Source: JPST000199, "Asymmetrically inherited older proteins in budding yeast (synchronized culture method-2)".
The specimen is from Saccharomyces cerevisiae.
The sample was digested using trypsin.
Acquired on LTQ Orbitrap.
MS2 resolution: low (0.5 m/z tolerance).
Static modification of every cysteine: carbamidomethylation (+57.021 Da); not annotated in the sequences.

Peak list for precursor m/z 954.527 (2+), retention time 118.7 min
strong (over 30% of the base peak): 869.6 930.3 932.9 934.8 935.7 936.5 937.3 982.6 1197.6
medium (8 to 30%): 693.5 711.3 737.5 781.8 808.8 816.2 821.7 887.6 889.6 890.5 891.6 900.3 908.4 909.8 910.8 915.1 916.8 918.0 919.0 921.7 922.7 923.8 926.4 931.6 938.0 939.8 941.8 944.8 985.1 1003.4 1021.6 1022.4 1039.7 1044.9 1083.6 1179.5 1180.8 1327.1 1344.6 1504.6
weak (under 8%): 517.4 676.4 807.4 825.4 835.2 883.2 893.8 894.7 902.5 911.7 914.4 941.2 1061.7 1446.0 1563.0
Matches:
1) TFVDTFNTLPLAAIVTGK (90%)
PTMs: none | Formula: C89H142N20O26 | Calculated monoisotopic mass: 1907.0404 Da | Bond coverage: 8 of 17 | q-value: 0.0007 | From protein: Serine/threonine-protein phosphatase PP-Z2 (PPZ2, P33329) | Position in protein: 541-558 | Order not shown by the fragments: T1-D4, P10-A13, V15-K18
Assigned peaks: {"y5": 517.4, "b6-H2O": 693.5, "b6": 711.3, "b7-H2O": 807.4, "b7": 825.4, "y9": 869.6, "b8-H2O": 908.4, "b8": 926.4, "y10": 982.6, "b9-H2O": 1021.6, "b9-H2O M+1": 1022.4, "b9": 1039.7, "y11": 1083.6, "y12": 1197.6, "y13": 1344.6, "y14": 1446.0, "b14": 1504.6}